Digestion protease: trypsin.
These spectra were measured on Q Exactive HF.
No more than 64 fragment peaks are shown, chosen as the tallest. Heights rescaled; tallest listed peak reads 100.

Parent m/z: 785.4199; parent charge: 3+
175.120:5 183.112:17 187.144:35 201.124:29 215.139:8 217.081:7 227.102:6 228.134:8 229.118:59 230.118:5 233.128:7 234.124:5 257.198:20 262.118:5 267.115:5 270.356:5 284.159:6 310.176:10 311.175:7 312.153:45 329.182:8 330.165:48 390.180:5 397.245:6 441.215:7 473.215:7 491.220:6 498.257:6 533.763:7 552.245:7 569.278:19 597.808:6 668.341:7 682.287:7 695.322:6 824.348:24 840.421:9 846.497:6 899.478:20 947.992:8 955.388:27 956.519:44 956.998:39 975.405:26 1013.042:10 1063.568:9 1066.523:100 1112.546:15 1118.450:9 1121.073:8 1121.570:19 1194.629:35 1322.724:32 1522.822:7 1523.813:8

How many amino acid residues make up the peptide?
Number of residues: 20.

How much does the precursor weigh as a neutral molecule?
The calculation (m/z − 1.00728) × 3 returns 2353.238 Da.

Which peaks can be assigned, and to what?
ion	m/z
y2	310.18
y3	441.22
y4	569.28
y5	668.34
y7	840.42
y9	1066.52
y9^2	533.76
y10	1194.63
y10^2	597.81
y11	1322.72
y13	1522.82
y15^2	899.48
y17^2	1013.04
y18^2	1063.57
y19^2	1121.07
b2	229.12
b3	330.17
y4-NH3	552.25
y16-NH3^2	947.99
b3-H2O	312.15
a2	201.12
TI-CO internal	187.14
TI internal	215.14
DT internal	217.08
PE internal	227.10
IN internal	228.13
NF-CO internal	234.12
KK internal	257.20
NF internal	262.12
TIN internal	329.18
NFQT internal	491.22
PETAV internal	498.26
y19^2 13C	1121.57
y13 13C	1523.81

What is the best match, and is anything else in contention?
#1 IDTINFQTVKKPETAVQMYK	99%

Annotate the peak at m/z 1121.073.
The ion observed at m/z 1121.073 is y19^2. It represents the last 19 residues (DTINFQTVKKPETAVQMYK), charge 2+.